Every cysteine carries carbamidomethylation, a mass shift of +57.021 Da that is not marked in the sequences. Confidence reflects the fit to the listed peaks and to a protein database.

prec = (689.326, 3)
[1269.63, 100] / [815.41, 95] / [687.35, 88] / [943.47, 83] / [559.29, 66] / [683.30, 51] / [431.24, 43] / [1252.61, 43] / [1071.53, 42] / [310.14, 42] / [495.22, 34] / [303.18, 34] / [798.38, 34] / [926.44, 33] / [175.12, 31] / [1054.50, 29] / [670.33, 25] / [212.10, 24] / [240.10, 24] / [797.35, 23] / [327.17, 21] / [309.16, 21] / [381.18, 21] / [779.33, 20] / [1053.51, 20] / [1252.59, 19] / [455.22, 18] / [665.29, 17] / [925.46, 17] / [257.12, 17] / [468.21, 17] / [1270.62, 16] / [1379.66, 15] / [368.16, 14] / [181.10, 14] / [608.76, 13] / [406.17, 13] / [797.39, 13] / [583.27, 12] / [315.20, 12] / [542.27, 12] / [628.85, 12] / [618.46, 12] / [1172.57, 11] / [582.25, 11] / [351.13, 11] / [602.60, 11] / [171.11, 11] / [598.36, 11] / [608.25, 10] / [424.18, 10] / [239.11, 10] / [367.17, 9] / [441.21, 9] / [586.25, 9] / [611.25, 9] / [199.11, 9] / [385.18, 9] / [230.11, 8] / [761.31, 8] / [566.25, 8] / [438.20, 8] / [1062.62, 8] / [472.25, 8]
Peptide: GGPPDASSQPTQQQQQQQR
Certainty: confident, 99%
Alternatives: n/a
Mods: none
Elemental formula: C82H132N30O33
Calculated monoisotopic mass: 2064.9573 Da
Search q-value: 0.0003
Source protein: PRO22 (pro22, A0A8S8ZZ05)
Location: 837-855
Taxon: Sordaria macrospora
Residues the ladder does not order: G1-P3, S8-Q9, P10-T11
Marked peaks:
  175.12 y1
  303.18 y2
  431.24 y3
  559.29 y4
  687.35 y5
  815.41 y6
  943.47 y7
  1071.53 y8
  1269.63 y10
  212.10 b3
  309.16 b4
  424.18 b5
  495.22 b6
  582.25 b7
  797.35 b9
  542.27 y4-NH3
  670.33 y5-NH3
  926.44 y7-NH3
  1054.50 y8-NH3
  1252.61 y10-NH3
  406.17 b5-H2O
  779.33 b9-H2O
  171.11 int. PT-CO
  181.10 int. PT-H2O
  199.11 int. PT
  230.11 int. TQ
  257.12 int. QQ
  310.14 int. PPD
  327.17 int. QPT
  381.18 int. PPDA
  385.18 int. QQQ
  455.22 int. QPTQ
  468.21 int. PPDAS
  586.25 int. PDASSQ

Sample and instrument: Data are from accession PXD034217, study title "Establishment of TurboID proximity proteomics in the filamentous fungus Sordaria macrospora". The sample is from Sordaria macrospora. Recorded for this sample: material: mycelium; medium: Sordaria Westergaard's medium with 50 nM biotin and 40 mg/L arginine; time: 4 days growth; treatment: biotin boost 10 µM, 30 min; extract: biotin affinity purification (Strep-Tactin). Digestion protease: trypsin. Mass spectrometer: Q Exactive HF. Fragment peaks have been charge-reduced to 1+ wherever their charge could be determined.